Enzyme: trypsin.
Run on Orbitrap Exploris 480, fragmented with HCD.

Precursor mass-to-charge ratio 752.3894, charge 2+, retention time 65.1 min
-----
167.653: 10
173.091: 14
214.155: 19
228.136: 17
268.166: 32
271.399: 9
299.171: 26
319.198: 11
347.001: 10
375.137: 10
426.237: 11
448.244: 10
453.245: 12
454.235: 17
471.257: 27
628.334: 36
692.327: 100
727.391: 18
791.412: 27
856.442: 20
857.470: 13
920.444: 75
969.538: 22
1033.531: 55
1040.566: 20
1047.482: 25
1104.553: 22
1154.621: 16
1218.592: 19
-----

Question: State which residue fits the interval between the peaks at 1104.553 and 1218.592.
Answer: The gap comes to 114.039. The residue that fits is asparagine (N), residue mass 114.043.

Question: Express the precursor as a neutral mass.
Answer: Using (m/z − 1.00728) × 2, the mass is 1502.764 Da.

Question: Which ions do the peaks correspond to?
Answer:
173.09 b2
228.14 int. LN
268.17 b3-H2O
299.17 int. LNA
319.20 y3
448.24 y4
453.25 b5-H2O
454.24 b5-NH3
471.26 b5
628.33 y6-CH4SO
692.33 y6
791.41 y7
856.44 y8-CH4SO
920.44 y8
1033.53 y9
1040.57 y10-CH4SO
1104.55 y10
1218.59 y11

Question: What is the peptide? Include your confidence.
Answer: ATLNAIEVPM(ox)ETAK
Reliability: high, 99%

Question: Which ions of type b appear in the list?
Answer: b2 and b5.

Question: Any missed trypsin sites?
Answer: No site was missed.